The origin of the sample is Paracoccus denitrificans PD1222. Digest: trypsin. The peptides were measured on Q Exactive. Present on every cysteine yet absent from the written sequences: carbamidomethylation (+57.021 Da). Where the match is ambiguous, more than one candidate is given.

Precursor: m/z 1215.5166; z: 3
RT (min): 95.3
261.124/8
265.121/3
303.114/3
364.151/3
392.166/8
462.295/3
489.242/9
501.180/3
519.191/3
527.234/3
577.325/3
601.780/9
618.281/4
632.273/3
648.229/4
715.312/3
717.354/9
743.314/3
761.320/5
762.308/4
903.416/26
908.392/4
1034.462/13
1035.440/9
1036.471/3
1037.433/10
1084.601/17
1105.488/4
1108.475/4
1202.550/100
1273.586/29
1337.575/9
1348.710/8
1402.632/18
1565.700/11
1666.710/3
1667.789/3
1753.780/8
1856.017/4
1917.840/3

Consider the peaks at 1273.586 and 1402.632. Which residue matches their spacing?
Between the peaks lies a gap of 129.046, matching glutamate (E), for which the residue mass is 129.043.

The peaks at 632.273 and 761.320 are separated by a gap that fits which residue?
gap=129.047; residue=glutamate (E); residue mass=129.043

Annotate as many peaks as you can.
mz,ion
489.242,y4
618.281,y5 +E
717.354,y6 +V
903.416,y8 +GE
1034.462,y9 +M
1105.488,y10 +A
1202.550,y11 +P
601.780,y11 2+
1273.586,y12 +A
1402.632,y13 +E
1565.700,y14 +Y
1753.780,y16 +ST
632.273,b6
761.320,b7 +E
908.392,b8 +F
1037.433,b9 +E
1108.475,b10 +A
1337.575,b12 +QT
743.314,b7-H2O
261.124,int PY
265.121,int TY
303.114,int CAA
364.151,int YEA
392.166,int PYM

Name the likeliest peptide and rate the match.
IDTCAAEFEAQTPYMYSTYEAPAMGEVENEAR
How sure: almost certain

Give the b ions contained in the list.
b6, b7, b8, b9, b10 and b12.

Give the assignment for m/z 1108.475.
That's b10 at m/z 1108.475, in other words the first 10 residues (IDTCAAEFEA), charge 1+.